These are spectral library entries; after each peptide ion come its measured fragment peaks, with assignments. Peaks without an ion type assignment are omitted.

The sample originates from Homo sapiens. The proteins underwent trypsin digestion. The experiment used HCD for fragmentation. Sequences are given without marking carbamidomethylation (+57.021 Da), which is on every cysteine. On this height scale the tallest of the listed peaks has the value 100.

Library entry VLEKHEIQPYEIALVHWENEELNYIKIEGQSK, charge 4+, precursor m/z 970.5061
[
129.102  95 y1-H2O
136.076  80 immonium Y
159.091  24 immonium W
185.165  45 a2
213.159  28 b2
234.144  54 y2
237.134  26 int VH
390.166  49 int PYE
419.225  45 y4
428.214  23 int IEGQ
489.273  24 b8++
508.251  35 int HEIQ
548.266  83 y5
589.345  76 b5-H2O
661.351  81 y6
683.854  60 b11++
736.400  44 b6
740.395  47 b12++
775.914  39 b13++
789.446  89 y7
849.480  54 b7
902.532  58 y8
977.540  100 b8
1059.021  63 y17++
1065.594  30 y9
1108.557  30 y18++
1179.643  44 y10
1294.152  43 b21++
1366.709  24 b11
1451.750  42 y24++
]
P(correct): 0.98

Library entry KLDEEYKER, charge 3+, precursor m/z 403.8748
[
102.055  33 immonium E
136.075  100 immonium Y
175.118  59 y1
298.163  17 y4++
304.161  24 y2
398.198  13 prec-NH3+++
418.199  12 y6-H2O++
427.204  12 y6++
432.255  24 y3
484.718  15 y7++
541.260  24 y8++
595.318  15 y4
]
P(correct): 0.99

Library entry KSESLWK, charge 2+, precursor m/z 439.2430
[
129.102  50 y1-H2O
130.086  21 y1-NH3
147.113  25 y1
159.092  30 immonium W
217.082  4 int SE
286.103  8 int SES-H2O
304.115  11 int SES
316.166  4 y2-NH3
333.192  26 y2
417.197  4 int SESL
430.235  4 prec-H2O++
430.729  48 prec-NH3++
446.280  3 y3
527.280  4 b5-H2O
533.309  12 y4
545.290  9 b5
662.355  18 y5
703.381  5 a6
713.356  3 b6-H2O
731.377  11 b6
749.382  100 y6
]
P(correct): 0.99